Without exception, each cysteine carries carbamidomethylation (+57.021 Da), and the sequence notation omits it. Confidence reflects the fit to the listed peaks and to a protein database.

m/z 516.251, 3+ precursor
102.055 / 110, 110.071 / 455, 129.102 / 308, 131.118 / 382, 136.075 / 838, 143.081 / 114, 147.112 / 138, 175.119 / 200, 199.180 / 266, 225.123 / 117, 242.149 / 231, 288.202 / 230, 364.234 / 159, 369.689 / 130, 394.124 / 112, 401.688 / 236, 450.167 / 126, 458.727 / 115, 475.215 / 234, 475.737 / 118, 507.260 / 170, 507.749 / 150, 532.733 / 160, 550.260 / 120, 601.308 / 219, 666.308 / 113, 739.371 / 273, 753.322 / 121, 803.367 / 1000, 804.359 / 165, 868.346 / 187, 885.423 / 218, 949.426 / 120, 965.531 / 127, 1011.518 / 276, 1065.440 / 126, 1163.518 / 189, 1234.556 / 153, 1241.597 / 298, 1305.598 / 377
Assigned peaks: Imm-E 102.055, b2-NH3 225.123, b2 242.149, y8 2+ 475.215, y9 2+ 532.733, y8-CH4SO 885.423, y8 949.426, y10 1163.518, y11 1234.556, y12-CH4SO 1241.597, y12 1305.598
Proposed sequence: LQAAVDGPM[Oxidation]DKKEE
Certainty: high, 90%
Formula: C64H107N17O25S
Theoretical neutral mass: 1545.7345 Da
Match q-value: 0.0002
Species: Homo sapiens
Precursor neutral mass: 1545.731 Da
Stretches of unproven order: L1-Q2, G7-E14

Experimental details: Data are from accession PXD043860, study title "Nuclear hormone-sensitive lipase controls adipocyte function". The sample is from Homo sapiens. Enzyme used for proteolysis: trypsin. Run on Q Exactive. Note that fragments of known charge are reported as if singly charged.